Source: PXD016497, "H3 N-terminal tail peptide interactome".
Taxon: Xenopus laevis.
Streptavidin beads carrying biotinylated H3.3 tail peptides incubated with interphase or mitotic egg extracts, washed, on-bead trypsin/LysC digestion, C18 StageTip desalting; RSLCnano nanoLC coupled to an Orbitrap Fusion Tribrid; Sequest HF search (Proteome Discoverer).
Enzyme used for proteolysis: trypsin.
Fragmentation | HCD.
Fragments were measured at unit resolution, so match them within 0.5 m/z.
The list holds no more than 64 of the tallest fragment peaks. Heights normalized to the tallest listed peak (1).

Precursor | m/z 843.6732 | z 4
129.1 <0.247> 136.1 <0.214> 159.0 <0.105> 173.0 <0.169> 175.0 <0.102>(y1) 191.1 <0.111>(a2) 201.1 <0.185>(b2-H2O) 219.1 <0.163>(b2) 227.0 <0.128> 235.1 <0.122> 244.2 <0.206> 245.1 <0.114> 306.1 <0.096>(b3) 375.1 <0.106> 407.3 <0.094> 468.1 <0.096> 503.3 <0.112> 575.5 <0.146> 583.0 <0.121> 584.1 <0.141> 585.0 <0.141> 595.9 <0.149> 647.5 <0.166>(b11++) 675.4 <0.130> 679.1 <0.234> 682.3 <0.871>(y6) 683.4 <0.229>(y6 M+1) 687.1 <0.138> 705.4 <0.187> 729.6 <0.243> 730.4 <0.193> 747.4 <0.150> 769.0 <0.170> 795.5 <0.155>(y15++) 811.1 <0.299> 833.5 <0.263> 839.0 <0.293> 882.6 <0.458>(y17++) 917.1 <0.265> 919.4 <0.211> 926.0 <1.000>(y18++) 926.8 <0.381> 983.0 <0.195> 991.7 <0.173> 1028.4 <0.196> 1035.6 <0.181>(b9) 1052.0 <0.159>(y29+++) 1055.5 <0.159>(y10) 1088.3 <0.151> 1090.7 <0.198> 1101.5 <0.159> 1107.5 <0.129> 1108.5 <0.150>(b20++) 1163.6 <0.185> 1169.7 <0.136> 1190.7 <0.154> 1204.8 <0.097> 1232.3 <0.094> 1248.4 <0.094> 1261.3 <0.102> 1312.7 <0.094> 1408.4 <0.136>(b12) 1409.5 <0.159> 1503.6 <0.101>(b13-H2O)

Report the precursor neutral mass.
The m/z less the proton mass (1.00728), all multiplied by 4, is 3370.664 Da.

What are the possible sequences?
1. AFSM(ox)IIDKLEEDISSSMTNSTASSKPPVTLR: 0.99

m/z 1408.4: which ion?
The peak at m/z 1408.4 is the ion b12, which here means the first 12 residues (AFSMIIDKLEED), charge 1+.

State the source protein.
poly(RC) binding protein 3 S homeolog isoform X1 (pcbp3.S, A0A1L8HA56), residues 71 to 101; it is shared, with other genes numbering 4.

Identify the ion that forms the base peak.
Ion y18++ is the peak at m/z 926.0: the last 18 residues (SSSMTNSTASSKPPVTLR), charge 2+.